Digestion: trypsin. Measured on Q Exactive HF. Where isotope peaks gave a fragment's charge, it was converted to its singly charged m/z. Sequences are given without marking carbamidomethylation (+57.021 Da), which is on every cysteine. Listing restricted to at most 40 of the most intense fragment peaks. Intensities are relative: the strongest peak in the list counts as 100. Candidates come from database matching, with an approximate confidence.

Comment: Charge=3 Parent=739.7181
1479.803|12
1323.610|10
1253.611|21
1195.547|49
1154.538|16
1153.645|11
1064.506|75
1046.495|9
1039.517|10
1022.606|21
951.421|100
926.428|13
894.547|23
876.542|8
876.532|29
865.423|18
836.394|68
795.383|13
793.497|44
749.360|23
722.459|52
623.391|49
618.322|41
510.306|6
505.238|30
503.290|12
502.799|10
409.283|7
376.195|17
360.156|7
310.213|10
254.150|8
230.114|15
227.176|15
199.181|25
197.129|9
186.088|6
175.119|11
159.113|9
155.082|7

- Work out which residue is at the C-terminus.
  Arginine, R.

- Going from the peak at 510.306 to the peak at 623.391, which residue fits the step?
  A residue mass of 113.084, that of leucine or isoleucine (L/I), matches the observed gap of 113.085.

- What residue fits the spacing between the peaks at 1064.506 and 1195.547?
  gap=131.041; residue=methionine (M); residue mass=131.040

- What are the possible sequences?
  NAKPVIVATQMLDSMIENSR [0.99]

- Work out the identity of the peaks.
  y(1) +R = 175.119, y(3) +NS = 376.195, y(4) +E = 505.238, y(5) +I = 618.322, y(6) +M = 749.360, y(7) +S = 836.394, y(8) +D = 951.421, y(9) +L = 1064.506, y(10) +M = 1195.547, y(11) +Q = 1323.610, b(2) +NA = 186.088, b(5) +KPV = 510.306, b(6) +I = 623.391, b(7) +V = 722.459, b(8) +A = 793.497, b(9) +T = 894.547, b(10) +Q = 1022.606, b(11) +M = 1153.645, y(9)-H2O = 1046.495, b(9)-H2O = 876.532, b(10)-H2O 2+ = 502.799, b(10)-NH3 2+ = 503.290, PV internal = 197.129, TQ internal = 230.114, PVI internal = 310.213, PVIV internal = 409.283

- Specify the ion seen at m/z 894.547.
  The peak at m/z 894.547 is assigned to b(9), which represents the first 9 residues (NAKPVIVAT), charge 1+.